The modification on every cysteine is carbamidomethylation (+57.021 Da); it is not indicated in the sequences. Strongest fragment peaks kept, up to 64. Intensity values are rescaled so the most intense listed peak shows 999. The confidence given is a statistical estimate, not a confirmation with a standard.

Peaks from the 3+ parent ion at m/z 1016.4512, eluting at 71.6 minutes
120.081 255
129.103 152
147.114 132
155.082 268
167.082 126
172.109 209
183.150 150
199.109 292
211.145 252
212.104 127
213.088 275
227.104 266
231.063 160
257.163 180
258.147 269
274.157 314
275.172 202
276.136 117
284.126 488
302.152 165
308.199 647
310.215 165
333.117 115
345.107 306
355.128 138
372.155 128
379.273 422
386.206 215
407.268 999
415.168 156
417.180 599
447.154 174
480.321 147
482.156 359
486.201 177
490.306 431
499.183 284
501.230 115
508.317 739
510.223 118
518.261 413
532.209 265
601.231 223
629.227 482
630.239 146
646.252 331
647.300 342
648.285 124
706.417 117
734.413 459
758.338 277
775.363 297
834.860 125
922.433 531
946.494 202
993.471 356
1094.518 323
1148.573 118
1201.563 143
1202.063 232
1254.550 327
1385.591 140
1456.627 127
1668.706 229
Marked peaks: 147.114: y1, 275.172: y2, 518.261: y4, 647.300: y5, 775.363: y6, 922.433: y7, 993.471: y8, 1094.518: y9, 1254.550: y10, 1385.591: y11, 1456.627: y12, 1668.706: y14, 834.860: y14²⁺, 1201.563: y21²⁺, 231.063: b2, 345.107: b3, 499.183: b5, 646.252: b6, 129.103: y1-H2O, 257.163: y2-H2O, 258.147: y2-NH3, 386.206: y3-H2O, 501.230: y4-NH3, 758.338: y6-NH3, 482.156: b5-NH3, 629.227: b6-NH3, 284.126: int PDA, 302.152: int PGF, 308.199: int PPL, 310.215: int PLV, 372.155: int QEN, 407.268: int PPLV, 415.168: int PDAM, 508.317: int PPLVT, 510.223: int PEPDA, 120.081: imm F, 1202.063: y21²⁺ isotope
Candidate: DDNPGFPPLVTPEPDAMCTAFQENEQK
How sure: 0.99
Modifications: only the fixed ones | Molecular formula: C131H195N33O47S2 | Calculated monoisotopic mass: 3046.3325 Da | Intensity explained: 64% | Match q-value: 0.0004 | Protein: Albumin (ALB, A0A6J2DJK1) | Residues: 131-157 | Observed mass: 3046.332 Da | Residues whose order the peaks leave open: P4-G5, P7-E13, P14-D15, N24-E25

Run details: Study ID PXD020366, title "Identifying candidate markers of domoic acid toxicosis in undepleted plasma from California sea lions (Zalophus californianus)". Species sampled: Zalophus californianus. Conditions of this sample: material: plasma, undepleted. The proteins underwent trypsin digestion. Acquisition instrument: Orbitrap Fusion Lumos.